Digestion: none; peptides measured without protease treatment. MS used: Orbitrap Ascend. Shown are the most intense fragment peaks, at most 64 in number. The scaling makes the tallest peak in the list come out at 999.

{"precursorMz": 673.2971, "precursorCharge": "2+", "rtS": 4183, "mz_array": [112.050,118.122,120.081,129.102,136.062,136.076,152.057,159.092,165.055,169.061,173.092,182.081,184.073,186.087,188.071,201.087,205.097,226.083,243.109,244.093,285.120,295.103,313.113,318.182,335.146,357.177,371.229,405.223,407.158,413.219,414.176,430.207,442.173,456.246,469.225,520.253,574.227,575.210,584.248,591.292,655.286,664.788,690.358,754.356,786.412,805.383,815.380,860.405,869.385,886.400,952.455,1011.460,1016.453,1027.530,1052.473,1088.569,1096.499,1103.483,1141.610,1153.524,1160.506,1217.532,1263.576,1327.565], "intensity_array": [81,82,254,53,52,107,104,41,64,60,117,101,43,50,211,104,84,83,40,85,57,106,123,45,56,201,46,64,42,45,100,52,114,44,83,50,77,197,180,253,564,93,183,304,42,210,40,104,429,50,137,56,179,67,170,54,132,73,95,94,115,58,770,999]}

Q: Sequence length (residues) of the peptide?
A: A total of 12 residues.

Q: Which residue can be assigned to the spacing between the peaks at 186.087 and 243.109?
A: Delta = 57.022; match: glycine (G) (residue mass 57.021).

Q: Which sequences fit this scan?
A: QGGSFDVADRM(ox)F
Confidence: 0.99

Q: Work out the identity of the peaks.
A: {"120.081": "imm F", "169.061": "b2-NH3", "186.087": "b2", "226.083": "b3-NH3", "243.109": "b3", "313.113": "b4-NH3", "405.223": "y3-CH4SO", "407.158": "GSFD internal", "469.225": "y3", "520.253": "y4-CH4SO", "574.227": "b6-H2O", "575.210": "b6-NH3", "584.248": "y4", "591.292": "y5-CH4SO", "655.286": "y5", "664.788": "precursor-NH3²⁺", "690.358": "y6-CH4SO", "754.356": "y6", "805.383": "y7-CH4SO", "869.385": "y7", "952.455": "y8-CH4SO", "1016.453": "y8", "1103.483": "y9", "1153.524": "y11-CH4SO", "1160.506": "y10", "1217.532": "y11"}

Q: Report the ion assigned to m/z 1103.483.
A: The ion at m/z 1103.483 is y9, corresponding to the last 9 residues (SFDVADRMF), charge 1+.

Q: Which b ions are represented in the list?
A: b2 and b3.